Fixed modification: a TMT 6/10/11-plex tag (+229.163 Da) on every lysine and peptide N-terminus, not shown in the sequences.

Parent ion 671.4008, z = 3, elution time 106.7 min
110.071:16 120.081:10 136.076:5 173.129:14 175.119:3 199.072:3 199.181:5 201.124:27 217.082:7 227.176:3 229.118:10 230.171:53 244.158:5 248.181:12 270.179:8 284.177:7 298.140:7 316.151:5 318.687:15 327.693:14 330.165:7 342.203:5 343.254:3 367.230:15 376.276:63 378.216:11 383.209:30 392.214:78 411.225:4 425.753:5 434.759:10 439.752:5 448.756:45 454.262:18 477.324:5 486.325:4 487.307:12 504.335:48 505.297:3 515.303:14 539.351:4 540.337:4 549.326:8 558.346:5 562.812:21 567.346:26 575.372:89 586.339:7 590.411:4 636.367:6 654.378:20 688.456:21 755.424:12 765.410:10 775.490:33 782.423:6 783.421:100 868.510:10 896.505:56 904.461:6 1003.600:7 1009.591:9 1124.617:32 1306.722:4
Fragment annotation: {"immonium H": 110.071, "internal-SL-CO": 173.129, "internal-SE-H2O": 199.072, "internal-LI-CO": 199.181, "internal-SL": 201.124, "internal-SE": 217.082, "internal-LI": 227.176, "internal-ID": 229.118, "whole tag": 230.171, "y2-NH3^2": 244.158, "b3^2": 284.177, "internal-DIS-H2O": 298.140, "internal-DIS": 316.151, "b4-H2O^2": 318.687, "b4^2": 327.693, "internal-LSE": 330.165, "internal-LID": 342.203, "b1": 367.230, "y1": 376.276, "b5-H2O^2": 383.209, "b5^2": 392.214, "b6-H2O^2": 439.752, "b6^2": 448.756, "b2": 454.262, "y2-H2O": 486.325, "y2-NH3": 487.307, "y2": 504.335, "b7^2": 505.297, "a3": 539.351, "y13^3": 549.326, "y3-NH3": 558.346, "b8^2": 562.812, "b3": 567.346, "y3": 575.372, "b4-H2O": 636.367, "b4": 654.378, "y4": 688.456, "a5": 755.424, "b5-H2O": 765.410, "y5": 775.490, "b5": 783.421, "a6": 868.510, "b6": 896.505, "y7": 1003.600, "b7": 1009.591, "b8": 1124.617, "b10-H2O": 1306.722}
Candidate: HSLSELIDISIAQK
Certainty: 99%
Mods: only the fixed ones
Calculated mass: 2011.1719 Da
Precursor error: +4.3 ppm
Matched intensity: 89%
Bonds covered: 13 of 13
Protein: Anaphase-promoting complex subunit 5 (ANAPC5, Q9UJX4)
Protein positions: 412-425
Taxon: Homo sapiens
Observed mass: 2011.181 Da

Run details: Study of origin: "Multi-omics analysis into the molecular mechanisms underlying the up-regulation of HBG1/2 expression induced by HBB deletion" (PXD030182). The material is from Homo sapiens. Recorded for this sample: strain: HUDEP2; material: cells; mixed conditions: wild type and HBB knockout. The proteins underwent trypsin digestion. The fragmentation method was HCD, and the measurements were made on LTQ Orbitrap.